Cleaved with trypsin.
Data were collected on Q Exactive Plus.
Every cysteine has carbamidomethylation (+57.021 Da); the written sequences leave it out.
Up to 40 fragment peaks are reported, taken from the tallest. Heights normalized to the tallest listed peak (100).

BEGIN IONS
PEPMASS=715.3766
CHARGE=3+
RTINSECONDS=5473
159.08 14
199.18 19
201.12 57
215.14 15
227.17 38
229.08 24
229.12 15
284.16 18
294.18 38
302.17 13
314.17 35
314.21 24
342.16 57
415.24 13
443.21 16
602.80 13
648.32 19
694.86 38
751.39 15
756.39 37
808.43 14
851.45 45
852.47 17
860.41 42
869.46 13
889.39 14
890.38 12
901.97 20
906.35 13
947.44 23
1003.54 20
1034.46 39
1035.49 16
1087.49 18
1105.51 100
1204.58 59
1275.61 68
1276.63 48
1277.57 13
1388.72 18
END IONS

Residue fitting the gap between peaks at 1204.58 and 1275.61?
Difference 71.03, in line with alanine (A) (residue mass 71.04).

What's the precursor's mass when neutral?
2143.108 Da, obtained as 3 × (m/z − 1.00728).

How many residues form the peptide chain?
Residue count: 20.

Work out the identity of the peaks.
internal AS 159.08, internal IL-CO 199.18, internal SI 201.12, internal LT 215.14, internal IL 227.17, b2 229.08, internal DL 229.12, internal LTS-H2O 284.16, internal LTS 302.17, a3 314.17, internal SIL 314.21, b3 342.16, b4 443.21, y11²⁺ 602.80, y5 648.32, y13²⁺ 694.86, y14²⁺ 751.39, y16²⁺ 851.45, y7 860.41, y17²⁺ 901.97, y8 947.44, y9 1034.46, y10-H2O 1087.49, y10 1105.51, y11 1204.58, y12 1275.61, y13 1388.72

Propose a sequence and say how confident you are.
(+42.01)-ADLTSILLAVASSPDRSEEK
Probability: 99%
Alternatives: none found